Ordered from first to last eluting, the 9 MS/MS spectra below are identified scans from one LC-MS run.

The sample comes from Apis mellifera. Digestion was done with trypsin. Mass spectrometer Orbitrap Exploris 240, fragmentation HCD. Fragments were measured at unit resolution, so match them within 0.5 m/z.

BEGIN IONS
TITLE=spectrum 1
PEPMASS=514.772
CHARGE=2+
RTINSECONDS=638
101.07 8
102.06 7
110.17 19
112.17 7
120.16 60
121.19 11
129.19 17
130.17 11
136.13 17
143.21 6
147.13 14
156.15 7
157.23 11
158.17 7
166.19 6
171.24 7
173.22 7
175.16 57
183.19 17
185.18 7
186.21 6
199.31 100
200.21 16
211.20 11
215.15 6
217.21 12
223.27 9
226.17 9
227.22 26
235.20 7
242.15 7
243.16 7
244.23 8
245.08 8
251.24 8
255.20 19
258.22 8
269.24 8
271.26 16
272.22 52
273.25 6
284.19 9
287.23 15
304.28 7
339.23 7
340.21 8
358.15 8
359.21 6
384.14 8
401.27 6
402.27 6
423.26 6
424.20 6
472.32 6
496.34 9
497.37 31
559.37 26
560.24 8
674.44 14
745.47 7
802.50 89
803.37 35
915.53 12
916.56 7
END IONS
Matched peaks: 175.16 = y1 +R, 272.22 = y2 +P, 401.27 = y3 +E, 472.32 = y4 +A, 559.37 = y5 +S, 674.44 = y6 +D, 745.47 = y7 +A, 802.50 = y8 +G, 915.53 = y9 +I, 227.22 = b2 +II, 284.19 = b3 +G, 157.23 = y1-H2O, 255.20 = y2-NH3, 271.26 = y5-H2O++, 199.31 = a2, 560.24 = y5 iso1, 803.37 = y8 iso1, 916.56 = y9 iso1
Possible peptides:
1. IIGADSAEPR, very high
Calculated mass: 1027.5298 Da
Bond coverage: 9 of 9
Precursor neutral mass: 1027.529 Da
Order not shown by the fragments: none

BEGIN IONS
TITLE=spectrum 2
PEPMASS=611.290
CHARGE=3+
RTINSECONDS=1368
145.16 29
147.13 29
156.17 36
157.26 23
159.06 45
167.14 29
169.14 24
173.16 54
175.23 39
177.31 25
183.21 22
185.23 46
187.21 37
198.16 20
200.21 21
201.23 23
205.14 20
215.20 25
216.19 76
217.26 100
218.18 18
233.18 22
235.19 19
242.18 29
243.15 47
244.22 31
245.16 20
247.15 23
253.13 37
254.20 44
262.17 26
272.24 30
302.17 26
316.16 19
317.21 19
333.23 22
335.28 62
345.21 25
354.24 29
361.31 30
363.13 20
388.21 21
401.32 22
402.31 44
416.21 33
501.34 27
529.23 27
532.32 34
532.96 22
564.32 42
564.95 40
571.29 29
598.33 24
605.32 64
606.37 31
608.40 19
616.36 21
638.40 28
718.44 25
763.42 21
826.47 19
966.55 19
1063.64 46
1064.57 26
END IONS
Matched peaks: 175.23 = y1 +R, 402.31 = y3 +QV, 501.34 = y4 +V, 638.40 = y5 +H, 826.47 = y7 +GM, 564.32 = y10++ +PGM[Oxidation], 159.06 = b2 +TG, 216.19 = b3 +G, 363.13 = b4 +F, 1063.64 = b12, 532.32 = b12++, 198.16 = b3-H2O, 345.21 = b4-H2O, 605.32 = precursor-H2O+++, 1064.57 = b12 iso1
Possible peptides:
1. TGGFAPSSPGM[Oxidation]GMHVQVR, high
2. TGGFAPSSPGMGM[Oxidation]HVQVR, very low
Calculated mass: 1830.8505 Da
Bond coverage: 10 of 17
Precursor neutral mass: 1830.848 Da
Order not shown by the fragments: T1-G2, A5-S8, P9-M11, Q16-V17

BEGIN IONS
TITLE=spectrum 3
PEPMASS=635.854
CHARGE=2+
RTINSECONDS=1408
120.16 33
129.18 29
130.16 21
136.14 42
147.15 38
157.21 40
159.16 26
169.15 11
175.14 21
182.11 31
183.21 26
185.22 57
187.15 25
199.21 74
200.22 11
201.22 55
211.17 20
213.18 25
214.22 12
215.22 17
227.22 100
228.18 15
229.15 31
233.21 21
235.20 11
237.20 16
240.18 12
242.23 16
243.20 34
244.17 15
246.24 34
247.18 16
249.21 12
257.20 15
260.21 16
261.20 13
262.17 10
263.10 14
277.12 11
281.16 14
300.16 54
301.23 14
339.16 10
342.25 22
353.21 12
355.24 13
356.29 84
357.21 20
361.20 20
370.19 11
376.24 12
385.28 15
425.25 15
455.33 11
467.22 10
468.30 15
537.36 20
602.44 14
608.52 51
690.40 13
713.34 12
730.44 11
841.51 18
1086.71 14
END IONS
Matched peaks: 147.15 = y1 +K, 246.24 = y2 +V, 361.20 = y3 +D, 602.44 = y5 +QI, 730.44 = y6 +Q, 1086.71 = y9 +DLQ, 185.22 = b2 +IA, 300.16 = b3 +D, 129.18 = y1-H2O, 229.15 = y2-NH3, 841.51 = y7-NH3, 157.21 = a2, 385.28 = a4
Possible peptides:
1. IADLQQQIDVK, very high
Calculated mass: 1269.6929 Da
Bond coverage: 7 of 10
Precursor neutral mass: 1269.693 Da
Order not shown by the fragments: I1-A2, L4-Q5, Q7-I8

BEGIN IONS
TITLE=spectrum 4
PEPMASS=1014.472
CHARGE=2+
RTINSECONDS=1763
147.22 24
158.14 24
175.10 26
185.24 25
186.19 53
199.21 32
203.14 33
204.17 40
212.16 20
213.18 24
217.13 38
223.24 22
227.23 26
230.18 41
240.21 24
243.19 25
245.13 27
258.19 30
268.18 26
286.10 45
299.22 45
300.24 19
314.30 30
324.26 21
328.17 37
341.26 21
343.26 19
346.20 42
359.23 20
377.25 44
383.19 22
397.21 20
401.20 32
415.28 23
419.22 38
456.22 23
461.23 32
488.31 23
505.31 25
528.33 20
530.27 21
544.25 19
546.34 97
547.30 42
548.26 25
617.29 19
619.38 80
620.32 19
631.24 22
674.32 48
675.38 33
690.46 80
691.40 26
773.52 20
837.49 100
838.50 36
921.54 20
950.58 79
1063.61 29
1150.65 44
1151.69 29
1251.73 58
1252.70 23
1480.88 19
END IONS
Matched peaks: 147.22 = y1 +K, 377.25 = y3 +TE, 505.31 = y4 +Q, 619.38 = y5 +N, 690.46 = y6 +A, 837.49 = y7 +F, 950.58 = y8 +L, 1063.61 = y9 +L, 1150.65 = y10 +S, 1251.73 = y11 +T, 1480.88 = y13 +TQ, 203.14 = b2 +DS, 419.22 = b4 +TD, 548.26 = b5 +E, 258.19 = y2-H2O, 359.23 = y3-H2O, 488.31 = y4-NH3, 185.24 = b2-H2O, 286.10 = b3-H2O, 401.20 = b4-H2O, 530.27 = b5-H2O, 631.24 = b6-H2O, 175.10 = a2, 620.32 = y5 iso1, 691.40 = y6 iso1, 838.50 = y7 iso1, 1151.69 = y10 iso1, 1252.70 = y11 iso1
Possible peptides:
1. DSTDETQTSLLFANQTEK, very high
Calculated mass: 2026.9331 Da
Bond coverage: 13 of 17
Precursor neutral mass: 2026.929 Da
Order not shown by the fragments: D1-S2, T3-D4, T6-Q7, T16-E17

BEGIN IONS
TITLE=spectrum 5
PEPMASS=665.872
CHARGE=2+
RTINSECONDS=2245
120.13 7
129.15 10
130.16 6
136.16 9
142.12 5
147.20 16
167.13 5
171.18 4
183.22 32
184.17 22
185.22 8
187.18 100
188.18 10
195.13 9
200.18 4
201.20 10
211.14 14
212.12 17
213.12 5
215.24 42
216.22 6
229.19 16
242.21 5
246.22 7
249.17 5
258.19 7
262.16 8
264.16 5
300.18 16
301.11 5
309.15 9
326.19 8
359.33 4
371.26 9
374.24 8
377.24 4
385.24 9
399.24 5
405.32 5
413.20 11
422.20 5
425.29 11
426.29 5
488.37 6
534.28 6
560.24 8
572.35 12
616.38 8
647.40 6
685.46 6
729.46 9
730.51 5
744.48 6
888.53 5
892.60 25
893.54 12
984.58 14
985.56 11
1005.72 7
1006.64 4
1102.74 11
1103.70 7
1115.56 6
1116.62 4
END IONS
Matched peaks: 147.20 = y1 +K, 246.22 = y2 +V, 359.33 = y3 +L, 488.37 = y4 +E, 616.38 = y5 +Q, 729.46 = y6 +L, 892.60 = y7 +Y, 1005.72 = y8 +I, 1102.74 = y9 +P, 229.19 = b2 +NN, 326.19 = b3 +P, 129.15 = y1-H2O, 211.14 = b2-H2O, 212.12 = b2-NH3, 309.15 = b3-NH3, 422.20 = b4-NH3, 201.20 = a2, 136.16 = Y immonium, 730.51 = y6 iso1, 893.54 = y7 iso1, 1006.64 = y8 iso1, 1103.70 = y9 iso1
Possible peptides:
1. NNPIYLQELVK, very high
Calculated mass: 1329.7293 Da
Bond coverage: 9 of 10
Precursor neutral mass: 1329.729 Da
Order not shown by the fragments: none

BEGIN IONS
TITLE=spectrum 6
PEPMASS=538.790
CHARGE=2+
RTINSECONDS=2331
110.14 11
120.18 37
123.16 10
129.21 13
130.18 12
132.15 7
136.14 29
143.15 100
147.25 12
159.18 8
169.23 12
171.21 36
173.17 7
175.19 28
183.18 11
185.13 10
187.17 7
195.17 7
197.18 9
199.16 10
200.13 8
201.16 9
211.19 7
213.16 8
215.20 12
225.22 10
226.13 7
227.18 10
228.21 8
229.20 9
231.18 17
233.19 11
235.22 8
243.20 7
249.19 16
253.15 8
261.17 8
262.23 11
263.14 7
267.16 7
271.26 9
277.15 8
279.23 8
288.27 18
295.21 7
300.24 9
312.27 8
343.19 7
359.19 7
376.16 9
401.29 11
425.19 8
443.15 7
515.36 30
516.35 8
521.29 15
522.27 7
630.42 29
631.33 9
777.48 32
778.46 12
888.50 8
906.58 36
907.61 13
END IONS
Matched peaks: 175.19 = y1 +R, 288.27 = y2 +L, 401.29 = y3 +I, 515.36 = y4 +N, 630.42 = y5 +D, 777.48 = y6 +F, 906.58 = y7 +E, 171.21 = b2 +GL, 300.24 = b3 +E, 271.26 = y2-NH3, 888.50 = y7-H2O, 143.15 = a2, 120.18 = F immonium, 516.35 = y4 iso1, 631.33 = y5 iso1, 778.46 = y6 iso1, 907.61 = y7 iso1
Possible peptides:
1. GLEFDNILR, very high
Calculated mass: 1075.5662 Da
Bond coverage: 7 of 8
Precursor neutral mass: 1075.565 Da
Order not shown by the fragments: G1-L2

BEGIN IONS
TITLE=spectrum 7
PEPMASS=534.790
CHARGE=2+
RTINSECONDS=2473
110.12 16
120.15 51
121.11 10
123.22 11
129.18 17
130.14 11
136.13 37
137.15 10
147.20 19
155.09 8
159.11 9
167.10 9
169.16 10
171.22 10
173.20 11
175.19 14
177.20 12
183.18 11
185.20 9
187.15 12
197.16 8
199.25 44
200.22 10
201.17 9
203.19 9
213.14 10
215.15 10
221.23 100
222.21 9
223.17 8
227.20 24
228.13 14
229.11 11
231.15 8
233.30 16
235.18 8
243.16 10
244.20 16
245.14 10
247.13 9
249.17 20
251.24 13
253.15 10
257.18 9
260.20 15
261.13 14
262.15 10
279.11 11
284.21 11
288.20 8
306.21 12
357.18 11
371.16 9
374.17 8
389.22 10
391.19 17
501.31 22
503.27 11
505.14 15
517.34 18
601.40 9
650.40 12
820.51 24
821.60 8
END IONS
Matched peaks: 147.20 = y1 +K, 260.20 = y2 +L, 389.22 = y3 +E, 503.27 = y4 +N, 650.40 = y5 +F, 820.51 = y7 +GI, 249.17 = b2 +TF, 306.21 = b3 +G, 129.18 = y1-H2O, 231.15 = b2-H2O, 288.20 = b3-H2O, 221.23 = a2, 120.15 = F immonium, 821.60 = y7 iso1
Possible peptides:
1. TFGIFNELK, very high
Calculated mass: 1067.5651 Da
Bond coverage: 7 of 8
Precursor neutral mass: 1067.565 Da
Order not shown by the fragments: T1-F2

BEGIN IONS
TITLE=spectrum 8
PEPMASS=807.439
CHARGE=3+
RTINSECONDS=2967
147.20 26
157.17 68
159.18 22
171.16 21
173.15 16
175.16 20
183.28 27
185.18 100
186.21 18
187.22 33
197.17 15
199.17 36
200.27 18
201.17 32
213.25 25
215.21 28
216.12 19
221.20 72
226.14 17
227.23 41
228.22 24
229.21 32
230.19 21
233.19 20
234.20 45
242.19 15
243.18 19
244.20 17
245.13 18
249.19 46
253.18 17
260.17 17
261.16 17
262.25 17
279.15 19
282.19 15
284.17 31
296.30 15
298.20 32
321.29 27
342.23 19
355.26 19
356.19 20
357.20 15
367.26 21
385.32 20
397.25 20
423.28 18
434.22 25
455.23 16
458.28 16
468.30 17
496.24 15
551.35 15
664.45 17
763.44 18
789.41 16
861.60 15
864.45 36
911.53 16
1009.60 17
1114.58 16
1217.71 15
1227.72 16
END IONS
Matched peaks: 147.20 = y1 +K, 234.20 = y2 +S, 321.29 = y3 +S, 434.22 = y4 +L, 282.19 = y5++ +E, 397.25 = y7++ +ET, 864.45 = y8 +A, 1114.58 = y10 +HI, 1227.72 = y11 +I, 911.53 = y17++, 185.18 = b2 +AL, 298.20 = b3 +L, 385.32 = b4 +S, 1009.60 = y19-H2O++, 367.26 = b4-H2O, 468.30 = b5-H2O, 157.17 = a2
Possible peptides:
1. ALLSTITAGHEVIHIAETELSSK, very high
Calculated mass: 2419.2959 Da
Bond coverage: 13 of 22
Precursor neutral mass: 2419.295 Da
Order not shown by the fragments: A1-L2, T5-I6, T7-V12, H14-I15, E17-T18

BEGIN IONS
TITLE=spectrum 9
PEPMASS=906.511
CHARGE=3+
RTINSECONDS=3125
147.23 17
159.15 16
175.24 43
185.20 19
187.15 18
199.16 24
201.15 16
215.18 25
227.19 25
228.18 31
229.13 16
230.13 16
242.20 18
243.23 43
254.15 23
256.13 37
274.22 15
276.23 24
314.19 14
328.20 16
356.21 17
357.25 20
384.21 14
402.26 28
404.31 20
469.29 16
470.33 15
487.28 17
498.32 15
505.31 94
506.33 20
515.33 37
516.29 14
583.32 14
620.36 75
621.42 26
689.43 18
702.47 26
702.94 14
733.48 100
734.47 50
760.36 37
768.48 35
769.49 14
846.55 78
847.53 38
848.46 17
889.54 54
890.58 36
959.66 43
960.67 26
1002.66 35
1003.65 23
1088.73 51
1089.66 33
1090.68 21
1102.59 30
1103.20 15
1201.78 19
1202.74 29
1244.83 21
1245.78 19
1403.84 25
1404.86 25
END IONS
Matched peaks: 175.24 = y1 +R, 276.23 = y2 +T, 404.31 = y3 +Q, 505.31 = y4 +T, 620.36 = y5 +D, 733.48 = y6 +L, 846.55 = y7 +L, 959.66 = y8 +L, 1088.73 = y9 +E, 1201.78 = y10 +L, 1102.59 = y19++, 274.22 = b3 +SSV, 402.26 = b4 +Q, 515.33 = b5 +L, 768.48 = b7 +PR, 1403.84 = b13, 702.47 = b13++, 384.21 = b4-H2O, 498.32 = b5-NH3, 147.23 = a2, 487.28 = y4-H2O or a5, 506.33 = y4 iso1, 516.29 = b5 iso1, 621.42 = y5 iso1, 734.47 = y6 iso1, 769.49 = b7 iso1, 847.53 = y7 iso1, 960.67 = y8 iso1, 1089.66 = y9 iso1, 1404.86 = b13 iso1
Possible peptides:
1. SSVQLPRPPQLAELLELLLDTQTR, very high
Calculated mass: 2716.5123 Da
Bond coverage: 15 of 23
Precursor neutral mass: 2716.511 Da
Order not shown by the fragments: S1-V3, P6-R7, P8-E13